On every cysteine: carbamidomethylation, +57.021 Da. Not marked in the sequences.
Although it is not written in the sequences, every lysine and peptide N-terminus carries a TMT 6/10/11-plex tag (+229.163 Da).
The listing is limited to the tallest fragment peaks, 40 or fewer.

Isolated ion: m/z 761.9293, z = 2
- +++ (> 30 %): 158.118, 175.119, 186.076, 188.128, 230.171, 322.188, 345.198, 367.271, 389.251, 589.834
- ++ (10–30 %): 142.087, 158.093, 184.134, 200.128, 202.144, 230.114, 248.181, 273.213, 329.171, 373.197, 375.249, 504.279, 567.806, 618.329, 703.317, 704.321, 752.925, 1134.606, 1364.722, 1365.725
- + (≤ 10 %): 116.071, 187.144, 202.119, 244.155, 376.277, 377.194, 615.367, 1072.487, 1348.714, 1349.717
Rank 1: DKTSEDTIR [near certain]
Theoretical neutral mass: 1521.8404 Da
Precursor error: +2.4 ppm
Backbone bonds with an ion: 5 of 8
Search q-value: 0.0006
Species: Mus musculus
Observed mass: 1521.844 Da
Residues whose order the peaks leave open: K2-E5
Annotated peaks: 158.093 [y1-NH3]; 175.119 [y1]; 230.171 [tag ion]; 345.198 [b1]; 389.251 [y3]; 504.279 [y4]; 567.806 [b6++]; 589.834 [y8++]; 618.329 [b7++]; 752.925 [prec-H2O++]; 1134.606 [b6]

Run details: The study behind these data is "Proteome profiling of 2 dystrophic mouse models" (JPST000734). Material from Mus musculus was analysed. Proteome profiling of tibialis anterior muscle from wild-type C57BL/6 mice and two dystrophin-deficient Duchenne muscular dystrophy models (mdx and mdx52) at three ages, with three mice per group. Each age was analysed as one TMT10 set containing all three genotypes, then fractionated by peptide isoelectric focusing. Digest: trypsin. MS2 spectra: HCD, acquired on Q Exactive.